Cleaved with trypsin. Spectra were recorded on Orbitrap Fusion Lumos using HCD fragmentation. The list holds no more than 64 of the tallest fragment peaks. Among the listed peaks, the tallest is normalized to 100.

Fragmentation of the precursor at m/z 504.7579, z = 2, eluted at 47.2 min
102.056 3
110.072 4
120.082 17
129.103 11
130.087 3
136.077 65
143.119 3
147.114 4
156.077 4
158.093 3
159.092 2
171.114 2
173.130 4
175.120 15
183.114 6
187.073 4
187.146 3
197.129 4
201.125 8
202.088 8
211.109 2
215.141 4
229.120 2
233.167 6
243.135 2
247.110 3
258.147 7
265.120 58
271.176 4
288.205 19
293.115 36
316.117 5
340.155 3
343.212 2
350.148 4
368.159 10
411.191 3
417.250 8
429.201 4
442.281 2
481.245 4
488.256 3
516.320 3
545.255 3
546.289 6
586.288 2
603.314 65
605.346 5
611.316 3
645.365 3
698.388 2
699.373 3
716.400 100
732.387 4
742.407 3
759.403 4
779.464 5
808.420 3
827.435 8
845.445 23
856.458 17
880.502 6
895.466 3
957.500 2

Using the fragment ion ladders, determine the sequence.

A precursor at m/z 504.7579 with charge 2+ means a neutral mass of 1007.501 Da.

y series from the C-terminal end, starting value H2O + H+ (19.018):
y1 175.120: +156.102 = R
y2 288.205: +113.085 = L/I
y3 417.250: +129.045 = E
y4 546.289: +129.039 = E
y5 603.314: +57.025 = G
y6 716.400: +113.086 = L/I
y7 845.445: +129.045 = E
Interval from the last y ion to the full peptide (MH+): 163.06 = Y

The peptide comes out as YEIGEEIR, calculated mass 1007.492 Da. Telling L from I takes more than these masses.

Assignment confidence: 99%
Assignments:
- imm(E), 102.06
- imm(Y), 136.08
- internal-IG-CO, 143.12
- y(1)-NH3+, 158.09
- internal-IG, 171.11
- y(1)+, 175.12
- internal-GE, 187.07
- internal-EI-CO, 215.14
- internal-EI, 243.14
- a(2)+, 265.12
- y(2)-NH3+, 271.18
- y(2)+, 288.21
- b(2)+, 293.12
- internal-GEE, 316.12
- y(3)+, 417.25
- internal-EIGE, 429.20
- y(4)+, 546.29
- y(5)-NH3+, 586.29
- y(5)+, 603.31
- y(6)-H2O+, 698.39
- y(6)-NH3+, 699.37
- y(6)+, 716.40
- y(7)-H2O+, 827.44
- y(7)+, 845.45